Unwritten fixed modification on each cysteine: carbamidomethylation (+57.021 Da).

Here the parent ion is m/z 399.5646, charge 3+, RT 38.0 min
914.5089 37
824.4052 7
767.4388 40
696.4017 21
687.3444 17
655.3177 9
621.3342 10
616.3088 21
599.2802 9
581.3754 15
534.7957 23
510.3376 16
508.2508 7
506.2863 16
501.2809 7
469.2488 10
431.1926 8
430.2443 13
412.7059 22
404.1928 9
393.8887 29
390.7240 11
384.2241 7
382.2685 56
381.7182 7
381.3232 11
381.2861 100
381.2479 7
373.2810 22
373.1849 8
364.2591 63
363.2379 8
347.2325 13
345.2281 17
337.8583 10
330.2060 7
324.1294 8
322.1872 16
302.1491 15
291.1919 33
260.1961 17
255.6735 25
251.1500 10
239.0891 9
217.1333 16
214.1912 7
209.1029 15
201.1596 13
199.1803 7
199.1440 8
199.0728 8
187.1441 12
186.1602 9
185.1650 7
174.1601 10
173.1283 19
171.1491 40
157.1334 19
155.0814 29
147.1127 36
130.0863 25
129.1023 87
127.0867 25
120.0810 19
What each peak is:
* 147.1127 = y1 +K
* 260.1961 = y2 +L
* 373.2810 = y3 +L
* 187.1441 = y3++
* 510.3376 = y4 +H
* 255.6735 = y4++
* 581.3754 = y5 +A
* 291.1919 = y5++
* 696.4017 = y6 +D
* 767.4388 = y7 +A
* 384.2241 = y7++
* 914.5089 = y8 +F
* 506.2863 = y9++ +P
* 337.8583 = y9+++
* 534.7957 = y10++ +G
* 430.2443 = b4
* 501.2809 = b5 +A
* 616.3088 = b6 +D
* 687.3444 = b7 +A
* 824.4052 = b8 +H
* 412.7059 = b8++
* 469.2488 = b9++ +L
* 129.1023 = y1-H2O
* 130.0863 = y1-NH3
* 599.2802 = b6-NH3
* 404.1928 = b8-NH3++
* 393.8887 = p-NH3+++
* 127.0867 = int GP-CO
* 155.0814 = int GP
* 209.1029 = int AH
* 251.1500 = int HL
* 302.1491 = int GPF
* 322.1872 = int AHL
* 324.1294 = int DAH
* 373.1849 = int GPFA
* 431.1926 = int PFAD
* 120.0810 = imm F
Likeliest peptide: KGPFADAHLLK
Confidence: 0.99
Competing matches: none
Modifications: none | Elemental formula: C56H89N15O14 | Calculated mass: 1195.6713 Da | Precursor error: +0.5 ppm | Share of listed intensity explained: 60% | Bonds covered: 10 of 10 | Source protein: Small ribosomal subunit protein uS19 (rpsS, Q88XY2) | Location: 7-17

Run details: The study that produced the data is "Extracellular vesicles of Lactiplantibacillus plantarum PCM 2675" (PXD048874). Sample conditions: organism: Lactiplantibacillus plantarum; strain: PCM 2675; material: extracellular vesicles; medium: MRS agar. Digestion protease: trypsin. Instrument = Q Exactive HF.